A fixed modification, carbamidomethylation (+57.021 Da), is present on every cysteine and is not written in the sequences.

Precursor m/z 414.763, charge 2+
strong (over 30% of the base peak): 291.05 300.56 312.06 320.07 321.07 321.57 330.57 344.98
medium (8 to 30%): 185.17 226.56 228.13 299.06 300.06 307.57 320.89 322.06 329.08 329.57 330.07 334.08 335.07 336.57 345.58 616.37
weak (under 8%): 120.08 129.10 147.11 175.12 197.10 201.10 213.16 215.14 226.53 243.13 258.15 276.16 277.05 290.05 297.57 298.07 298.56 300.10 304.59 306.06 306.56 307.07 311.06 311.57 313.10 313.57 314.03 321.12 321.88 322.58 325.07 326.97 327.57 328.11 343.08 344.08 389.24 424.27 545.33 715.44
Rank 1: IVAGVLEK
Match confidence: strong, 90%
Elemental formula: C38H69N9O11
Explained intensity: 12%
Bond coverage: 6 of 7
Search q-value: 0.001
From protein: aldehyde dehydrogenase (NAD(+)) (FOMPIDRAFT_1037244, S8E0X2)
Observed mass: 827.511 Da
Order taken from the database: G4-V5
Peak annotations: a2 (185.17); y6 (616.37); y7 (715.44); y1-H2O (129.10); b2 (213.16); y1 (147.11); y2 (276.16); y3 (389.24); y5 (545.33); y2-H2O (258.15)

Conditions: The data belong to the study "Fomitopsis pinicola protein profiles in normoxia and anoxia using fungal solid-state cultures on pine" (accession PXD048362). The analysed material came from Fomitopsis pinicola. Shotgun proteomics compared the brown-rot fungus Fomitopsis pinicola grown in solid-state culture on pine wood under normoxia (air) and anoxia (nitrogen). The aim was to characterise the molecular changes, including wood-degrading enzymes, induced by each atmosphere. Digest: trypsin. Source instrument: Orbitrap Exploris 480.